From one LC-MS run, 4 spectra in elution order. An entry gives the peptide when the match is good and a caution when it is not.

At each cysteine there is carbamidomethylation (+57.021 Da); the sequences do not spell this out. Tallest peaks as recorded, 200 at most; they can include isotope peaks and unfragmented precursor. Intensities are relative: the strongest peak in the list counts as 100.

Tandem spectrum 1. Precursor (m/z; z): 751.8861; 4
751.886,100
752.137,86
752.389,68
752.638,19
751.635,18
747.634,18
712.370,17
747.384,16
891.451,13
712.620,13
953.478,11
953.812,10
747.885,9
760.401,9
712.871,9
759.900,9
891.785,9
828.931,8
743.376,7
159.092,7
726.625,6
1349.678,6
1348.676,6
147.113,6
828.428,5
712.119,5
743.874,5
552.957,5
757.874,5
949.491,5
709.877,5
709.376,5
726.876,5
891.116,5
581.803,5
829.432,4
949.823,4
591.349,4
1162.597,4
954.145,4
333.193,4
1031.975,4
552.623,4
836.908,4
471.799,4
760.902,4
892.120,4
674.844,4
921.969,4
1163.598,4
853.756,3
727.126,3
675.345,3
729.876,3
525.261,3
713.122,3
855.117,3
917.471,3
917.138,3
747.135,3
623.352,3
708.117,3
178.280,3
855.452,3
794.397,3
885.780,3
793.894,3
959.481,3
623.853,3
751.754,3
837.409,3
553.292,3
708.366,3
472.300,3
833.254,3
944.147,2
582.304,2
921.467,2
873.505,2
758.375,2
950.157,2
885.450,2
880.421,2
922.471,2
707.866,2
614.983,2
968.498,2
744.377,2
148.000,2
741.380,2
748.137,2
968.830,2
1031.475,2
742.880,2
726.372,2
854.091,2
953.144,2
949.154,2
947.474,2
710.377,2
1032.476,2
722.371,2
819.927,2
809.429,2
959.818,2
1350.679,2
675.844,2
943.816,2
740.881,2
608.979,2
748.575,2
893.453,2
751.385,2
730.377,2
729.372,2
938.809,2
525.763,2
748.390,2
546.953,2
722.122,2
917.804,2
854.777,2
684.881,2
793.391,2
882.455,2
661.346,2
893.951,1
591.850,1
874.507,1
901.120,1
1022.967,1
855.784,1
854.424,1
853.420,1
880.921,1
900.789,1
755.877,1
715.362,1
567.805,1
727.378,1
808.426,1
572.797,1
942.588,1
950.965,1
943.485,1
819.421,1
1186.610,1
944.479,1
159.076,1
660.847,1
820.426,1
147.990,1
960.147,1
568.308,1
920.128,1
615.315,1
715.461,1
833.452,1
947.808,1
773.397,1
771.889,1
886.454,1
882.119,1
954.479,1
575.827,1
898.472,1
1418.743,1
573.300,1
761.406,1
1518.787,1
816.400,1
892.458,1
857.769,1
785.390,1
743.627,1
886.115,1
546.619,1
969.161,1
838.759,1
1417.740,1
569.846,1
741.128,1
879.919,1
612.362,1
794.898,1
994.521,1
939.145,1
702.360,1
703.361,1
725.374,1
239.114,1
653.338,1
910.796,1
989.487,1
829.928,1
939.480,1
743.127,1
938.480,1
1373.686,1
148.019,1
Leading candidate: TGPGEHLRNSLWHTGDTSDQVRLLWK selected as M+1
Confidence in the match: 99%
Theoretical neutral mass: 3002.5111 Da
Ion assignments: y1 = 147.113; y2 = 333.193; y5 = 715.461; y7 = 942.588; y7++ = 471.799; y10++ = 623.352; y12 = 1417.740; y12++ = 709.376; y13 = 1518.787; y13++ = 759.900; y14++ = 828.428; y14+++ = 552.623; y15++ = 921.467; y21+++ = 854.777; y24+++ = 949.154; y24++++ = 712.119; y25++++ = 726.372; b2 = 159.076; b10++ = 525.261; b11 = 1162.597; b11++ = 581.803; b12 = 1348.676; b12++ = 674.844; b13++ = 743.376; b14++ = 793.894; b16++ = 879.919; b19++ = 1031.475; b23+++ = 853.420; b24+++ = 891.116; b25+++ = 953.144; y14-H2O++ = 819.421; b11-H2O++ = 572.797; b19-NH3++ = 1022.967; prec-H2O++++ = 747.135; prec-NH3++++ = 747.384; prec++++ = 751.635; W immonium = 159.092; y7++ 13C = 472.300; b10++ 13C = 525.763; y14+++ 13C = 552.957; y14+++ 13C2 = 553.292; b11-H2O++ 13C = 573.300; b11++ 13C = 582.304; y10++ 13C = 623.853; b12++ 13C = 675.345; b12++ 13C2 = 675.844; y12++ 13C = 709.877; y12++ 13C2 = 710.377; y24++++ 13C = 712.370; y24++++ 13C2 = 712.620; y24++++ 13C3 = 712.871; y25++++ 13C = 726.625; y25++++ 13C2 = 726.876; y25++++ 13C3 = 727.126; b13++ 13C = 743.874; b13++ 13C2 = 744.377; prec-NH3++++ 13C = 747.634; prec-NH3++++ 13C2 = 747.885; prec-NH3++++ 13C3 = 748.137; prec++++ 13C = 751.886; prec++++ 13C2 = 752.137; prec++++ 13C3 = 752.389; y13++ 13C = 760.401; y13++ 13C2 = 760.902; y13++ 13C3 = 761.406; b14++ 13C = 794.397; b14++ 13C2 = 794.898; y14-H2O++ 13C = 819.927; y14-H2O++ 13C2 = 820.426; y14++ 13C = 828.931; y14++ 13C2 = 829.432; y14++ 13C3 = 829.928; b23+++ 13C = 853.756; b23+++ 13C2 = 854.091; b23+++ 13C3 = 854.424; y21+++ 13C = 855.117; y21+++ 13C2 = 855.452; y21+++ 13C3 = 855.784; b16++ 13C = 880.421; b16++ 13C2 = 880.921; b24+++ 13C = 891.451; b24+++ 13C2 = 891.785; b24+++ 13C3 = 892.120; y15++ 13C = 921.969; y15++ 13C2 = 922.471; y24+++ 13C = 949.491; y24+++ 13C2 = 949.823; y24+++ 13C3 = 950.157; b25+++ 13C = 953.478; b25+++ 13C2 = 953.812; b25+++ 13C3 = 954.145; b19++ 13C = 1031.975; b19++ 13C2 = 1032.476; b11 13C = 1163.598; b12 13C = 1349.678; b12 13C2 = 1350.679; y12 13C = 1418.743

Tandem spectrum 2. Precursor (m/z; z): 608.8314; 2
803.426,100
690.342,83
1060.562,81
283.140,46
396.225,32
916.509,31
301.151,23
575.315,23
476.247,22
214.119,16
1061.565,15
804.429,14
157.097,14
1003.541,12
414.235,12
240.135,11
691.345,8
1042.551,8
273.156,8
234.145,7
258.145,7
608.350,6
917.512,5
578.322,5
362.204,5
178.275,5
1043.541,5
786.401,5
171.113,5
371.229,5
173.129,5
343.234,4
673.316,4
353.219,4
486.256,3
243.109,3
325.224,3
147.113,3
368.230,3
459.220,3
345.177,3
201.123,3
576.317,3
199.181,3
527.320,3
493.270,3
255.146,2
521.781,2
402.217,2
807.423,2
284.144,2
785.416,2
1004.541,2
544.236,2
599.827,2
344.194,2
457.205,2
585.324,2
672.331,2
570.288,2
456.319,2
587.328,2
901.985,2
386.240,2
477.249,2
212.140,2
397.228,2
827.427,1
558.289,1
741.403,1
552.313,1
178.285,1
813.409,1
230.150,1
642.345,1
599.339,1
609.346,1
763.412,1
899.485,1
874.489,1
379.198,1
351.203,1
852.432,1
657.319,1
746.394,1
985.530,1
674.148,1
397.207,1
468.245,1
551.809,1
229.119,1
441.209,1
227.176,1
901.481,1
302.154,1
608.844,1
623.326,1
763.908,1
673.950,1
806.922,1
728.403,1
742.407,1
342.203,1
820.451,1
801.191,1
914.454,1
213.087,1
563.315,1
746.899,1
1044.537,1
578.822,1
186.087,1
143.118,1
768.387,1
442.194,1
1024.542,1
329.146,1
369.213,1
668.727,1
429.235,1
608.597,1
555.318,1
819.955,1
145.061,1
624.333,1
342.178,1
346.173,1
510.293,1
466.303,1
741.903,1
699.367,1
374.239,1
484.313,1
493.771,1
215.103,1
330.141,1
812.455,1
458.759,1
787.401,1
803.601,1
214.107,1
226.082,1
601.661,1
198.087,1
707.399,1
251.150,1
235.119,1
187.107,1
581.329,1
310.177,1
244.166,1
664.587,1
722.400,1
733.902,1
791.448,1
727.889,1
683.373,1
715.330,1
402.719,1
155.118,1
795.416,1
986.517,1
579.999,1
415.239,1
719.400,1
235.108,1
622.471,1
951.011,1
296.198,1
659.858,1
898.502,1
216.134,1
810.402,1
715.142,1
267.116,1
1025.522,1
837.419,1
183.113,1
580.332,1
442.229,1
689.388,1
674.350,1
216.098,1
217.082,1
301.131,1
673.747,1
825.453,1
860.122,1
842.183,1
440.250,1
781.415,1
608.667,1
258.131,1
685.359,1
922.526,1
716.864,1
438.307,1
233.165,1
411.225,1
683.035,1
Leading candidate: (carb)-IGSLIDVNQSK
Confidence in the match: 85%
Next best: none of these, probability 15%
Theoretical neutral mass: 1215.6459 Da
Ion assignments: y1 = 147.113; y2 = 234.145; y3 = 362.204; y4 = 476.247; y5 = 575.315; y6 = 690.342; y7 = 803.426; y7++ = 402.217; y8 = 916.509; y8++ = 458.759; y9 = 1003.541; y10 = 1060.562; b1 = 157.097; b2 = 214.119; b3 = 301.151; b4 = 414.235; b5 = 527.320; b6 = 642.345; y2-H2O = 216.134; y3-H2O = 344.194; y3-NH3 = 345.177; y4-NH3 = 459.220; y5-NH3 = 558.289; y6-H2O = 672.331; y6-NH3 = 673.316; y7-H2O = 785.416; y7-NH3 = 786.401; y8-H2O = 898.502; y8-NH3 = 899.485; y9-H2O = 985.530; y9-NH3 = 986.517; y9-H2O++ = 493.270; y10-H2O = 1042.551; y10-NH3 = 1043.541; y10-H2O++ = 521.781; b3-H2O = 283.140; b4-H2O = 396.225; a3 = 273.156; a4 = 386.240; prec-H2O++ = 599.827; int GS = 145.061; int SL-CO = 173.129; int SL-H2O = 183.113; int DV-CO = 187.107; int QS-H2O = 198.087; int LI-CO = 199.181; int SL = 201.123; int DV = 215.103; int QS = 216.098; int LI = 227.176; int ID = 229.119; int GSL-H2O = 240.135; int NQ = 243.109; int GSL = 258.145; int DVN = 329.146; int NQS = 330.141; int VNQ = 342.178; int LID = 342.203; int GSLI = 371.229; int SLID = 429.235; int IDVN = 442.229; int DVNQ = 457.205; b3-H2O 13C = 284.144; b3 13C = 302.154; b4-H2O 13C = 397.228; y7++ 13C = 402.719; b4 13C = 415.239; y4 13C = 477.249; y9-H2O++ 13C = 493.771; y5 13C = 576.317; y6 13C = 691.345; y7-NH3 13C = 787.401; y7 13C = 804.429; y8 13C = 917.512; y9 13C = 1004.541; y10-NH3 13C = 1044.537; y10 13C = 1061.565

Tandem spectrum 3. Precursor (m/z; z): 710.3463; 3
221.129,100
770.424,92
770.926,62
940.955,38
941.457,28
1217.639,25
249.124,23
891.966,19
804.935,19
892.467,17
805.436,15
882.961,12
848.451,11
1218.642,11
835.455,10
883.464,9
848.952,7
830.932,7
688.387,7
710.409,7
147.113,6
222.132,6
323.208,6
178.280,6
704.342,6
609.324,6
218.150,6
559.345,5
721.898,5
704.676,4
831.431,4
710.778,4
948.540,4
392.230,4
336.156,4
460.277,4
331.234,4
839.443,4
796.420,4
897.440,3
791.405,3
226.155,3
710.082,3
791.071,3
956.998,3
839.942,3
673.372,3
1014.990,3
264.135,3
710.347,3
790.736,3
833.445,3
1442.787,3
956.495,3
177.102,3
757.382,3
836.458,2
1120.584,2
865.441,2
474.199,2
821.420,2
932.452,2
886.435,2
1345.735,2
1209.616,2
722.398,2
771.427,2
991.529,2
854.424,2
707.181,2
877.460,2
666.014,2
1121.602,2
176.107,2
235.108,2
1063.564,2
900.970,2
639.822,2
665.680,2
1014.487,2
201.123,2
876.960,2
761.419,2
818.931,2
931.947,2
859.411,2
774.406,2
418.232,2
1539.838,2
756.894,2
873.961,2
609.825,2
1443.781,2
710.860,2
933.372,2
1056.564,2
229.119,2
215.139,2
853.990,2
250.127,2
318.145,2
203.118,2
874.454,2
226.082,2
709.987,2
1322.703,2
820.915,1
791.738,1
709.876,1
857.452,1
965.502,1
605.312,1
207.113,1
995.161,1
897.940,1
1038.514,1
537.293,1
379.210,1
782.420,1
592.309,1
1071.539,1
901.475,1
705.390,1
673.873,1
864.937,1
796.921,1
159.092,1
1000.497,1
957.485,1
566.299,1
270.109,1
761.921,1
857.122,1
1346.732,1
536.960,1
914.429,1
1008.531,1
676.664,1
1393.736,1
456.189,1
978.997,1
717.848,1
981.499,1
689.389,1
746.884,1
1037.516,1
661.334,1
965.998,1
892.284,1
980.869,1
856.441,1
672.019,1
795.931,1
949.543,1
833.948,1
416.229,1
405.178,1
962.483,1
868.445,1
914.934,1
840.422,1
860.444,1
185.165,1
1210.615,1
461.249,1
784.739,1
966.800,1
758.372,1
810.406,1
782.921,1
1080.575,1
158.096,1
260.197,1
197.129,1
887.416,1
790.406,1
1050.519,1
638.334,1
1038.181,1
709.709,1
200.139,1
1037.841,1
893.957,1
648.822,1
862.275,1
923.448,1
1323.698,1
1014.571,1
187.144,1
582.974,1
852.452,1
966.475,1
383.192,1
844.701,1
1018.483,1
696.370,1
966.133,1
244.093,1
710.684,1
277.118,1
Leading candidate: TFSSS(ph)PPKPGDIFEVELAK
Confidence in the match: 98%
Theoretical neutral mass: 2128.0130 Da; From protein: Tyrosine-protein phosphatase non-receptor type 13 (PTPN13, Q12923); Protein positions: 1355-1373
Ion assignments: y1 = 147.113; y2 = 218.150; y3 = 331.234; y4 = 460.277; y5 = 559.345; y6 = 688.387; y7 = 835.455; y7++ = 418.232; y8 = 948.540; y9 = 1063.564; y10 = 1120.584; y11 = 1217.639; y11++ = 609.324; y12 = 1345.735; y12++ = 673.372; y13 = 1442.787; y13++ = 721.898; y14 = 1539.838; y14++ = 770.424; y16++ = 897.440; y17++ = 940.955; y18++ = 1014.487; y18+++ = 676.664; b2 = 249.124; b3 = 336.156; y2-H2O = 200.139; y2-NH3 = 201.123; y14-H2O++ = 761.419; y15-H3PO4++ = 804.935; y16-H3PO4++ = 848.451; y17-H3PO4++ = 891.966; y17-H2O++ = 931.947; y18-H3PO4++ = 965.502; b3-H2O = 318.145; b4-H2O = 405.178; a2 = 221.129; prec-H2O+++ = 704.342; prec+++ = 710.347; int FS-CO = 207.113; int PK = 226.155; int DI = 229.119; int FS = 235.108; int PGD = 270.109; int FE = 277.118; int PPK = 323.208; int PGDI = 383.192; int PPKPGD = 592.309; a2 13C = 222.132; b2 13C = 250.127; y11++ 13C = 609.825; y12++ 13C = 673.873; y6 13C = 689.389; prec-H2O+++ 13C = 704.676; prec+++ 13C = 710.684; y13++ 13C = 722.398; y14-H2O++ 13C = 761.921; y14++ 13C = 770.926; y14++ 13C2 = 771.427; y15-H3PO4++ 13C = 805.436; y7 13C = 836.458; y16-H3PO4++ 13C = 848.952; y17-H3PO4++ 13C = 892.467; y16++ 13C = 897.940; y17-H2O++ 13C = 932.452; y17++ 13C = 941.457; y8 13C = 949.543; y18-H3PO4++ 13C = 965.998; y18++ 13C = 1014.990; y11 13C = 1218.642; y12 13C = 1346.732; y13 13C = 1443.781

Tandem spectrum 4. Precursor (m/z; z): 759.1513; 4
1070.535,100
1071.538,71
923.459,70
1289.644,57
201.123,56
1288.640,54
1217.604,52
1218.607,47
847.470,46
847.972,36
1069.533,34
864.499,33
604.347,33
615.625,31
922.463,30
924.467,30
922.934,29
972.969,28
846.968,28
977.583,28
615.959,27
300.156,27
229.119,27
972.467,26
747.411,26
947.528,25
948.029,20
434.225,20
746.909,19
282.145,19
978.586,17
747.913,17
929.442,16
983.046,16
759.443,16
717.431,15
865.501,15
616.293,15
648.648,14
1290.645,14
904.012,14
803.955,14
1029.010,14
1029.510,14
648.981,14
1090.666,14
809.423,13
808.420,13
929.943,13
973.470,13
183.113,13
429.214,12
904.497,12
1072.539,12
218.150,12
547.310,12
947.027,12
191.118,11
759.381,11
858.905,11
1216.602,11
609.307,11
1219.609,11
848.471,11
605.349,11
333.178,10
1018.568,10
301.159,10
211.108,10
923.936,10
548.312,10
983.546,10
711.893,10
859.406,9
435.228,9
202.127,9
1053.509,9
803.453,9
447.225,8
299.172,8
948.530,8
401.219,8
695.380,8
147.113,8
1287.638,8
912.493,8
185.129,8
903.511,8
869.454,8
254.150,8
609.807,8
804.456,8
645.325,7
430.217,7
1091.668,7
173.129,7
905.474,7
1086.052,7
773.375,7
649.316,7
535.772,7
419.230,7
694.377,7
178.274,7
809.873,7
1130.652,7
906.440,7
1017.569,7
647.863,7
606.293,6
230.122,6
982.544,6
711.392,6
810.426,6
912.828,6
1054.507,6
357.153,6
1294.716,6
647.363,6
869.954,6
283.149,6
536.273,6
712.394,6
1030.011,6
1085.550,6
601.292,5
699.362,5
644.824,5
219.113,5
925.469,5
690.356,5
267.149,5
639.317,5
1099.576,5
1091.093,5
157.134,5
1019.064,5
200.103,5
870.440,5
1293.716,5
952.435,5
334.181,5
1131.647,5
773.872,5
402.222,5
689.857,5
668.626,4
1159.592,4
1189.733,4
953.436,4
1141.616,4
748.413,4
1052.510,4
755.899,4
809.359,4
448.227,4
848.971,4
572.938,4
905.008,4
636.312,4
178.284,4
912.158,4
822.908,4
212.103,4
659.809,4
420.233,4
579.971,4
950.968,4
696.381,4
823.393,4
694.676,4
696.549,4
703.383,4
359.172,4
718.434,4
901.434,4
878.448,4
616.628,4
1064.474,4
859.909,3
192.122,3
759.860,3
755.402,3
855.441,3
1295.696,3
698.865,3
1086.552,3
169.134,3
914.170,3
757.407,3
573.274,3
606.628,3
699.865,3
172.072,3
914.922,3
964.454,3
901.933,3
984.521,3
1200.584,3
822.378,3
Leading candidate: no reliable match

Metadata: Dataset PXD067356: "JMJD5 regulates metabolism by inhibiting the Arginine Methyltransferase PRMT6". Organisms in this study: Homo sapiens and Mus musculus. The protease here was trypsin. The fragmentation method was HCD, and the measurements were made on Orbitrap Fusion Lumos.